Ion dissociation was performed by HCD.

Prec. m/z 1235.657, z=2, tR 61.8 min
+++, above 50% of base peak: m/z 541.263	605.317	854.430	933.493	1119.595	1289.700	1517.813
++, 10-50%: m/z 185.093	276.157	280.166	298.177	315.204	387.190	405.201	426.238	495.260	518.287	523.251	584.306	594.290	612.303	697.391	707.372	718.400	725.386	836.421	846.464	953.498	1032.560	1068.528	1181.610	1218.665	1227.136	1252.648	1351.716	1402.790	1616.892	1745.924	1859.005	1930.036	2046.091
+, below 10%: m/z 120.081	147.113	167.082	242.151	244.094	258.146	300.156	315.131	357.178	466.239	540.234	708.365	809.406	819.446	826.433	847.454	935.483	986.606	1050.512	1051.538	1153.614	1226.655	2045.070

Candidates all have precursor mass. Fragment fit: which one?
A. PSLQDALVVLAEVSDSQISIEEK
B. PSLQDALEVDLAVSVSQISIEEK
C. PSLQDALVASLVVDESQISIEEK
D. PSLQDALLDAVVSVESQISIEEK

B
Number of matched b and y ions: 18 for A, 31 for B, 18 for C and 20 for D.

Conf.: very strong
Annotation:
mz,ion
147.113,y1
167.082,b2-H2O
185.093,b2
242.151,internal LQ
244.094,internal QD
258.146,y2-H2O
276.157,y2
280.166,b3-H2O
298.177,b3
300.156,internal DAL
315.131,internal QDA
357.178,internal LQD
387.190,y3-H2O
405.201,y3
426.238,b4
518.287,y4
523.251,b5-H2O
541.263,b5
584.306,a6
594.290,b6-H2O
605.317,y5
612.303,b6
697.391,a7
707.372,b7-H2O
708.365,b7-NH3
718.400,y6
725.386,b7
826.433,a8
836.421,b8-H2O
846.464,y7
854.430,b8
933.493,y8
935.483,b9-H2O
953.498,b9
1032.560,y9
1050.512,b10-H2O
1068.528,b10
1119.595,y10
1153.614,a11
1181.610,b11
1218.665,y11
1226.655,prec-H2O++
1227.136,prec-NH3++
1252.648,b12
1289.700,y12
1351.716,b13
1402.790,y13
1517.813,y14
1616.892,y15
1745.924,y16
1859.005,y17
1930.036,y18
2045.070,y19
2046.091,y19 isotope